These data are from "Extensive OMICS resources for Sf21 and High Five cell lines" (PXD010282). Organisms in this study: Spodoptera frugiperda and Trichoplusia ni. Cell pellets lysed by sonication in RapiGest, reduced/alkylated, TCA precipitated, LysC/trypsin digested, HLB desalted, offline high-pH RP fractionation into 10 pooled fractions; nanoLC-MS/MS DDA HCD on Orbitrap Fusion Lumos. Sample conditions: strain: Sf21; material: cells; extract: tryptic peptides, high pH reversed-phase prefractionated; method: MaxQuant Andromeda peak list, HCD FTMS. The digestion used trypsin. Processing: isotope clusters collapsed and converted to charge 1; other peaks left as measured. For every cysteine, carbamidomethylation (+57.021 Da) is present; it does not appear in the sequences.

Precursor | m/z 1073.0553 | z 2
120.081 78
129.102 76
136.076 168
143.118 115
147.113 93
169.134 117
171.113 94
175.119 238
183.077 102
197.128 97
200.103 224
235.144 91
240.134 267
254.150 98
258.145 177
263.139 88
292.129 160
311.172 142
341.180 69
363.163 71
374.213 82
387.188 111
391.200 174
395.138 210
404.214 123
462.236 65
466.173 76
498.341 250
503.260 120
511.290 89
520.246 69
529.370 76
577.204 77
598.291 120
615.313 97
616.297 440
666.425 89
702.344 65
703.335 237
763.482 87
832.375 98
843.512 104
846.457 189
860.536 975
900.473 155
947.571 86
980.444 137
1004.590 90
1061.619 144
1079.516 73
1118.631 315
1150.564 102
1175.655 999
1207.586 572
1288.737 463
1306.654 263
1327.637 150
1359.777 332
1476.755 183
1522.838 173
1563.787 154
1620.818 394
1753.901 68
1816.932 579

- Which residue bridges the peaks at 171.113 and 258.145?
  It works out to 87.032, which fits serine (S) (residue mass 87.032).

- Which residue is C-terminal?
  R, that is, arginine.

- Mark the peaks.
  120.081 Imm-F
136.076 Imm-Y
143.118 a2
171.113 b2
175.119 y1
240.134 b3-H2O
254.150 internal-PVG
258.145 b3
311.172 b4-H2O
341.180 internal-PVGS
374.213 y3
503.260 y4
511.290 internal-PVGSGL
900.473 y7
1150.564 y9
1207.586 y10
1306.654 y11
1476.755 y13
1563.787 y14
1620.818 y15
1753.901 b18-H2O
1816.932 y17

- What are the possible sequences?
  GLSAPVGSGLVGSYHFIEQAR, 0.99
Further peaks fit a co-eluting peptide: VYQACYALGGGGSPPPAPLLR [z=2] - b2 263.139, b3 391.200, b4 462.236, y4 498.341, y6 666.425, y7 763.482, y8 860.536, y9 947.571, y10 1004.590, y11 1061.619, y12 1118.631, y13 1175.655, y14 1288.737, y15 1359.777, y16 1522.838